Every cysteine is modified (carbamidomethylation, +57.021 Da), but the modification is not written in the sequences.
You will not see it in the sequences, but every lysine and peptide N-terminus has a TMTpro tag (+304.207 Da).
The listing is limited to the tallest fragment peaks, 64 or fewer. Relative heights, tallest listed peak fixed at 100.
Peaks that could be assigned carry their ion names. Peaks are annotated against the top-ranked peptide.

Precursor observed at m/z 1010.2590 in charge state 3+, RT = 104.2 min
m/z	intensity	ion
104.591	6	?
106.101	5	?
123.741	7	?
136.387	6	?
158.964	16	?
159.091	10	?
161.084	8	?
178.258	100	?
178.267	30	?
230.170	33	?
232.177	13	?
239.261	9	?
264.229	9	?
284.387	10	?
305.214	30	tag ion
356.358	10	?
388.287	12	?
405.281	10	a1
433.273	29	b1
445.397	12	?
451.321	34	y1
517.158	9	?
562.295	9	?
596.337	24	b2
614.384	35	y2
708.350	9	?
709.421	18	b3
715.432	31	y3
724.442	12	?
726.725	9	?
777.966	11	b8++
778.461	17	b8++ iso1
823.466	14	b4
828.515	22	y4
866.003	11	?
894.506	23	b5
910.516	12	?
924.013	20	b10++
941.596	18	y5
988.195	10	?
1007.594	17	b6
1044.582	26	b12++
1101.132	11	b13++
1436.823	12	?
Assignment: QYINAIKDYELQLITYK
Reliability: 0.99
Modified residues: only the fixed ones; Theoretical neutral mass: 3027.7466 Da; Cleavages seen: 13 of 16; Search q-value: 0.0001; Source protein: Plectin (Plec, Q9QXS1); Protein's organism: Mus musculus; Order not fixed by the main ion series: K7-D8, Y9-E10, L11-Q12

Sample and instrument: Organism(s): Mus musculus. Recorded for this sample: material: heart. Protease for the digest: trypsin. Fragment spectra were generated by HCD and measured on Orbitrap Fusion Lumos.